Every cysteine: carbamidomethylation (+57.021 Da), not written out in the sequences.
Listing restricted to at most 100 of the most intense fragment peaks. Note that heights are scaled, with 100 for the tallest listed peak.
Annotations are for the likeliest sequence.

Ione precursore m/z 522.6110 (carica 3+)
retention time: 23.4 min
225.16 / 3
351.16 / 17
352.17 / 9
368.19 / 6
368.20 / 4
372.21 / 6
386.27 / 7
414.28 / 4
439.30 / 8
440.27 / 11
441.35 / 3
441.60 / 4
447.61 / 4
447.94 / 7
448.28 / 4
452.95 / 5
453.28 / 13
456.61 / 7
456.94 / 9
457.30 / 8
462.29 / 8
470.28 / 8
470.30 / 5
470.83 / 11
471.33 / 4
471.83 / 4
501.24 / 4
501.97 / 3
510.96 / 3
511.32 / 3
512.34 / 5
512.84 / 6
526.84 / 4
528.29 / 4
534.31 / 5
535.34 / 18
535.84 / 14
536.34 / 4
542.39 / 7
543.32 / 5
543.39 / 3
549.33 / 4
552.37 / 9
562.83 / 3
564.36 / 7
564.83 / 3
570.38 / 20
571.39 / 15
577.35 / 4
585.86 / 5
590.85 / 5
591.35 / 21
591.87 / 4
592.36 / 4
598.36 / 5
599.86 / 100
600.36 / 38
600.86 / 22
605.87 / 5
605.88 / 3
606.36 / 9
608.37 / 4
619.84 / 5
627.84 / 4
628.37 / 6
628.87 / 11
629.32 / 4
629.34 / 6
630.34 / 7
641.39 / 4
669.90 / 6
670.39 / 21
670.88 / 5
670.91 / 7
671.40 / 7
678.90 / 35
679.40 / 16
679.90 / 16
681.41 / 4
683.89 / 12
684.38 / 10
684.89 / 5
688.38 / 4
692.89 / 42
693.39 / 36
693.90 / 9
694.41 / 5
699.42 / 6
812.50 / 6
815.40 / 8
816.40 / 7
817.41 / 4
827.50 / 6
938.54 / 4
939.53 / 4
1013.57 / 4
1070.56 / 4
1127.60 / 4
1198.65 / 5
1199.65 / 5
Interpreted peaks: 386.27 b3, 457.30 b4, 570.38 b5, 827.50 b7, 470.83 b8(2+), 535.34 b9(2+), 1198.65 b10, 599.86 b10(2+), 692.89 b11(2+), 440.27 b4-NH3, 552.37 b5-H2O, 683.89 b11-H2O(2+), 441.35 b4-NH3 iso1
Top candidate: KEKAIKELEEWY
Posterior probability: 99%
PTMs: none
Theoretical neutral mass: 1564.8137 Da
Precursor error: -1.6 ppm
Bonds covered: 8 of 11
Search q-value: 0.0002
Organism: Homo sapiens
Observed mass: 1564.811 Da
Order not fixed by the main ion series: K1-K3, K6-E7

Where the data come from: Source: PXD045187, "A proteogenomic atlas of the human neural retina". The material is from Homo sapiens. Proteogenomic atlas of the healthy human neural retina, combining long-read RNA sequencing, whole-genome sequencing and shotgun proteomics to find novel transcript and protein isoforms. Neural retina from three donors without visual impairment was digested with several proteases to maximise coverage and searched against a custom database of predicted novel open reading frames. Sample conditions: material: neural retina; clinical group: healthy (no visual impairment). Proteolytic enzyme: chymotrypsin. Run on timsTOF Pro 2. Fragment m/z values are accurate only to about 0.5.